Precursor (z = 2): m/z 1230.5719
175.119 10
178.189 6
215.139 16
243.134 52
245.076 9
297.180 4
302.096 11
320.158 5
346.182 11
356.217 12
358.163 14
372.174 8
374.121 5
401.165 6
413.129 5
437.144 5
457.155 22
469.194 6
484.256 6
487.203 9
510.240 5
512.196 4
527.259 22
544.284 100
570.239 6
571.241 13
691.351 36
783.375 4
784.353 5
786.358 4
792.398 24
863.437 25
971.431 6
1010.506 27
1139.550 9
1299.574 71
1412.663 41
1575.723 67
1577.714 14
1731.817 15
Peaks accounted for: 175.119 (y1), 215.139 (a2), 243.134 (b2), 245.076 (internal-ED), 302.096 (internal-DEG), 320.158 (internal-GVY), 346.182 (y3), 356.217 (b3), 358.163 (internal-LED), 372.174 (internal-ELE), 374.121 (internal-EDE), 401.165 (internal-DEGV), 487.203 (internal-ELED), 527.259 (y5-NH3), 544.284 (y5), 691.351 (y6), 786.358 (b7), 792.398 (y7), 863.437 (y8), 1010.506 (y9), 1139.550 (y10), 1299.574 (y11), 1412.663 (y12), 1575.723 (y13), 1731.817 (y15)
Assignment: LELEDEGVYIC(cam)EFATFPTGNR (very high)
Monoisotopic mass: 2459.1315 Da
Precursor error: -0.9 ppm
Intensity explained: 85%
Order not shown by the fragments: L1-E2, E4-E6, P17-T18, G19-N20

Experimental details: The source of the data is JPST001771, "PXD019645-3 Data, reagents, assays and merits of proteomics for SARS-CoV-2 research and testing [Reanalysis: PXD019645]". Sample conditions: material: cells. Digestion of the proteins employed trypsin. Note that the instrument was Orbitrap Fusion Lumos.